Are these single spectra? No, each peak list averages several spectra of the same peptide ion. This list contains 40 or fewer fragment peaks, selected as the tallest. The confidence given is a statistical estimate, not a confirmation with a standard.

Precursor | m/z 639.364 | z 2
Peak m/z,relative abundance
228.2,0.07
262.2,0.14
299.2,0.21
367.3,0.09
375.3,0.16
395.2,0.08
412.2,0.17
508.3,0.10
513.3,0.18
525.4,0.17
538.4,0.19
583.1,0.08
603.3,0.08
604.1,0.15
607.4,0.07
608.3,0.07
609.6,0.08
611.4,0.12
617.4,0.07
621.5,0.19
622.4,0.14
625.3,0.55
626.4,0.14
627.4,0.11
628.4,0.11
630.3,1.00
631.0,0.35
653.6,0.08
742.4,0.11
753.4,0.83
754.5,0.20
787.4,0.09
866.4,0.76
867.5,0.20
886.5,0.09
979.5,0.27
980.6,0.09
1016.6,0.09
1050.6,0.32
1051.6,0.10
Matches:
* INALLQSYISR [confident, 99%]
Mods: none
Formula: C57H96N16O17
Calculated mass: 1276.7139 Da
Matched intensity: 77%
Cleavages seen: 9 of 10
Annotation: 262.2: y2+ +SR, 375.3: y3+ +I, 538.4: y4+ +Y, 625.3: y5+ +S, 753.4: y6+ +Q, 866.4: y7+ +L, 979.5: y8+ +L, 1050.6: y9+ +A, 583.1: y10++ +N, 228.2: b2+ +IN, 299.2: b3+ +A, 412.2: b4+ +L, 525.4: b5+ +L, 653.6: b6+ +Q, 1016.6: b9+ +SYI, 607.4: y5-H2O+, 608.3: y5-NH3+, 395.2: b4-NH3+, 508.3: b5-NH3+, 886.5: b8-NH3+, 630.3: p-H2O++, 626.4: y5+ isotope, 754.5: y6+ isotope, 867.5: y7+ isotope, 980.6: y8+ isotope, 1051.6: y9+ isotope

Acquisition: The origin of the sample is Schizosaccharomyces pombe. Fragmentation used: CID. Fragments were measured at unit resolution, so match them within 0.5 m/z.